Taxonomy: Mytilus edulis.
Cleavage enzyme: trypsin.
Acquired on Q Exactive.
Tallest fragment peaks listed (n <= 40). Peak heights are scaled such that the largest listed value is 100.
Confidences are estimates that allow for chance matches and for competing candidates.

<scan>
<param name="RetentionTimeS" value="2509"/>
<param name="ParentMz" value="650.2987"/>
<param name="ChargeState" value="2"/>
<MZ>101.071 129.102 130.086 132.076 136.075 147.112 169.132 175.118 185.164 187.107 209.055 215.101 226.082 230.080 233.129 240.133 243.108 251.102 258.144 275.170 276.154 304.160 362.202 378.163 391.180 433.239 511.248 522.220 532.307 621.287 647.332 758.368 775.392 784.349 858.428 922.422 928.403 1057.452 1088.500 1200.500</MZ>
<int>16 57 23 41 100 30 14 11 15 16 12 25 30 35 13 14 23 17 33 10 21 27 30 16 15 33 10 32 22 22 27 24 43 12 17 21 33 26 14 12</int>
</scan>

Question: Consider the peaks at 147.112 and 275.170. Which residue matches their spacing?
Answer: Spacing 128.058 -> glutamine (Q), residue mass 128.059.

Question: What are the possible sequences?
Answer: VDYM[Oxidation]QDVASQK
Estimated probability: 99%

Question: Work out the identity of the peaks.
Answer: imm(Y) = 136.08, y1-H2O = 129.10, y7 = 775.39, y2-NH3 = 258.14, y4 = 433.24, y3 = 362.20, y1 = 147.11, y6 = 647.33, b2 = 215.10, y7-NH3 = 758.37, y1-NH3 = 130.09, y5 = 532.31, y8 = 922.42, y8-CH4SO = 858.43, a2 = 187.11, b3 = 378.16, imm(Q) = 101.07, y10 = 1200.50, y2 = 275.17
Apparently also in the isolation window: NQEGSYVMDEK [z=2] - b2 = 243.11, y2 = 276.15, y3 = 391.18, y4 = 522.22, y5 = 621.29, y6 = 784.35, y8 = 928.40, y9 = 1057.45